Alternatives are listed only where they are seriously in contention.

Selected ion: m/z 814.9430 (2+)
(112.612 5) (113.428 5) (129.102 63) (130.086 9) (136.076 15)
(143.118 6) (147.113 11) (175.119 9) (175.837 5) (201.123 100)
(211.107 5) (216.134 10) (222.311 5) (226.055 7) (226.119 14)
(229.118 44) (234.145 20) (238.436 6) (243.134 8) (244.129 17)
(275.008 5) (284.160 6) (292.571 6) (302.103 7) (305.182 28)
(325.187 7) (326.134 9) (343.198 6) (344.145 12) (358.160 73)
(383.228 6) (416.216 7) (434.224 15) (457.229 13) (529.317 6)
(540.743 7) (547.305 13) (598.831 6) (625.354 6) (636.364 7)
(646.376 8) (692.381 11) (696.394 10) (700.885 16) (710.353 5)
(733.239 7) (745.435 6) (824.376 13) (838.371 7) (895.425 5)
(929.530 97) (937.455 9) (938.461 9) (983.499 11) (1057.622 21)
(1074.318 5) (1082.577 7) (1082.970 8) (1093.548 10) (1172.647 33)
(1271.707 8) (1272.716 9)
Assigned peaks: 147.113 (y1), 234.145 (y2), 305.182 (y3), 434.224 (y4), 547.305 (y5), 646.376 (y6), 929.530 (y9), 1057.622 (y10), 529.317 (y10++), 1172.647 (y11), 636.364 (y12++), 700.885 (y13++), 229.118 (b2), 358.160 (b3), 457.229 (b4), 983.499 (b9), 1082.577 (b10), 129.102 (y1-H2O), 130.086 (y1-NH3), 216.134 (y2-H2O), 416.216 (y4-H2O), 211.107 (b2-H2O), 201.123 (a2), 243.134 (IE internal), 244.129 (DK internal), 284.160 (PSV internal), 326.134 (EVD-H2O internal), 343.198 (VDK internal), 344.145 (EVD internal), 383.228 (PSVV internal), 625.354 (PSVVLE internal)
Rank 1: DIEVDKPSVVLEASK
Confidence: 0.99
Mods: none
Share of listed intensity explained: 74%
Stretches of unproven order: D1-I2, P7-V9

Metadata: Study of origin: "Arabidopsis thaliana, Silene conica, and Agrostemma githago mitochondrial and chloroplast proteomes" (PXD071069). Sample conditions: organism: Arabidopsis thaliana; strain: Col-0; material: purified chloroplasts from rosette leaves; time: about 9 weeks after sowing; medium: potting mix, short day (10 h light); extract: PreOmics iST lysis, S-trap tryptic digest. The protease here was trypsin. The mass spectrometer used was Q Exactive HF, with HCD as the fragmentation method.